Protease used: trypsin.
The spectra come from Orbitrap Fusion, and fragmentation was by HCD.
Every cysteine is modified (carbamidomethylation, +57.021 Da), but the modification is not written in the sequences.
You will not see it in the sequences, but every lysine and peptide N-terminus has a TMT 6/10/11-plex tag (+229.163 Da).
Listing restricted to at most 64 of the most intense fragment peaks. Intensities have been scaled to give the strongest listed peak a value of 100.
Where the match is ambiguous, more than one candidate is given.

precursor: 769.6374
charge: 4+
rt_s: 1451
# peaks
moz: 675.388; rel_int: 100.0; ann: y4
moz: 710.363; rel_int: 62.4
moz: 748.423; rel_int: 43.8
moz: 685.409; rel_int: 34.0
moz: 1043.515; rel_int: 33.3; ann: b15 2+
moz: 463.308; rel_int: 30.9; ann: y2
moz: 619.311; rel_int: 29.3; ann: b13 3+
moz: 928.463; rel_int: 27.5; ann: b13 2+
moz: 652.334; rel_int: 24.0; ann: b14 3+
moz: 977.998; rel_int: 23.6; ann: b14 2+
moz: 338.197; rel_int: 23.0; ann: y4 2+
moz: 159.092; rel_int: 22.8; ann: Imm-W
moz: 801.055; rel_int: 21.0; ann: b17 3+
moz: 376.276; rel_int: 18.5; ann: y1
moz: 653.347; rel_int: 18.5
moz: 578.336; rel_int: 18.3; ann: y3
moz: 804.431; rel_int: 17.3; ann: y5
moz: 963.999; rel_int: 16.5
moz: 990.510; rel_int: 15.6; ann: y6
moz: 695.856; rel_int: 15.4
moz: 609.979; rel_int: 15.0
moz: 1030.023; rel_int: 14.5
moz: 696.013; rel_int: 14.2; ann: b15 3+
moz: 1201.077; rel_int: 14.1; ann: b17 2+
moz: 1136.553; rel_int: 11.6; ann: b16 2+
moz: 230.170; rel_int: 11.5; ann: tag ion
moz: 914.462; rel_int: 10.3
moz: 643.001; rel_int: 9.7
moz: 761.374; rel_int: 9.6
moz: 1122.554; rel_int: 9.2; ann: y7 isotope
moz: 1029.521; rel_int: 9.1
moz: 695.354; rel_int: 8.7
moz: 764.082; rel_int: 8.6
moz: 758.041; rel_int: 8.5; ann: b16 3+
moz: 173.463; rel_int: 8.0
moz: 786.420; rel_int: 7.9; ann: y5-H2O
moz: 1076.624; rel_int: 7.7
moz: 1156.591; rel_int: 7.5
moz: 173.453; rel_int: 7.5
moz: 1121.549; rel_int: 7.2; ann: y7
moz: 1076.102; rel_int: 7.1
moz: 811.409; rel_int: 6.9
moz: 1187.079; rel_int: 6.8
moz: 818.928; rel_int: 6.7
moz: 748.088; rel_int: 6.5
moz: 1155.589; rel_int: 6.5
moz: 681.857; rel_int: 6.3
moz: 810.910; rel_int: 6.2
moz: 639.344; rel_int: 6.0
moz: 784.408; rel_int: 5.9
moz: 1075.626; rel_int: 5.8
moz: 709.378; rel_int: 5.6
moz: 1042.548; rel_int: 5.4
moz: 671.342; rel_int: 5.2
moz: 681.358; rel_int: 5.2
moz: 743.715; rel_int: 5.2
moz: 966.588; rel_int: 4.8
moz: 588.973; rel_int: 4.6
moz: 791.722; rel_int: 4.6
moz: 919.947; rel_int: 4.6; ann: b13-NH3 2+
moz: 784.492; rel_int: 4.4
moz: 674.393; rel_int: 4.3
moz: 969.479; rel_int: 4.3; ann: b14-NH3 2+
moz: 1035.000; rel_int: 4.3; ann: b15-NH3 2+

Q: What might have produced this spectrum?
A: EERPGREEILECQVMWEPDSK [99%]

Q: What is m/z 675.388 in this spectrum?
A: That peak, m/z 675.388, is y4: the last 4 residues (PDSK), charge 1+.

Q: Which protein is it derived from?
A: Acetoacetyl-CoA synthetase (AACS, Q86V21), residues 4 to 24.

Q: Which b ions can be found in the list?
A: b13, b14, b15, b16 and b17.

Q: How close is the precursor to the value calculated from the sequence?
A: m/z calculated: 769.6375. Resulting error: -0.1 ppm.